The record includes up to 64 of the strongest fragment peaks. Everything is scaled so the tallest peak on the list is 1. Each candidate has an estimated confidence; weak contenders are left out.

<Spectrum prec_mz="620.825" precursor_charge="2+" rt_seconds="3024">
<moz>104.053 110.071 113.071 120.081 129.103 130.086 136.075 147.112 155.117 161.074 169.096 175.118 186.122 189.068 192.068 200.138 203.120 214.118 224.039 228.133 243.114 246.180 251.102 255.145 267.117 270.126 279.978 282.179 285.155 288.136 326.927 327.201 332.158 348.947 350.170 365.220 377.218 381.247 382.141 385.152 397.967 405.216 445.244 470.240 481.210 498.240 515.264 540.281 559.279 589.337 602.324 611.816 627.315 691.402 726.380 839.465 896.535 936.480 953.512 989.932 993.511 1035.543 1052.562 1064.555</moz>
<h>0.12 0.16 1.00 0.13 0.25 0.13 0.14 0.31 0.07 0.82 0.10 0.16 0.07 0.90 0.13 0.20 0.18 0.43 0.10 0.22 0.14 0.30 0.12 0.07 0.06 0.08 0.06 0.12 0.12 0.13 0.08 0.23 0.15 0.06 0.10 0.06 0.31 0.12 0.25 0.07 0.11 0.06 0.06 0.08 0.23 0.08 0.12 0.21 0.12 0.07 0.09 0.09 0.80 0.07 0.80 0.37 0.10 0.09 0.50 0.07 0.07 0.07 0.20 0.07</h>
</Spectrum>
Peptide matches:
1. GMVNLVSYMVK (almost certain)
Modified residues: none | Elemental formula: C55H93N13O15S2 | Monoisotopic mass: 1239.6356 Da | Intensity explained: 69% | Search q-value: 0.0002 | Observed mass: 1239.635 Da
Fragment assignments: 104.053: immonium M, 129.103: y(1)-H2O, 130.086: y(1)-NH3, 136.075: immonium Y, 147.112: y(1), 161.074: a(2), 186.122: int VN-CO, 189.068: b(2), 200.138: int NL-CO, 214.118: int VN, 228.133: int NL, 246.180: y(2), 251.102: int SY, 270.126: b(3)-H2O, 288.136: b(3), 327.201: int VNL, 332.158: int VSY-H2O, 350.170: int VSY, 377.218: y(3), 382.141: int SYM, 385.152: b(4)-NH3, 481.210: int VSYM, 498.240: b(5)-NH3, 515.264: b(5), 540.281: y(4), 611.816: parent-H2O++, 627.315: y(5), 726.380: y(6), 839.465: y(7), 936.480: y(8)-NH3, 953.512: y(8), 1035.543: y(9)-NH3, 1052.562: y(9)

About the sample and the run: Peptides were produced with trypsin as the protease. These spectra were measured on Q Exactive HF.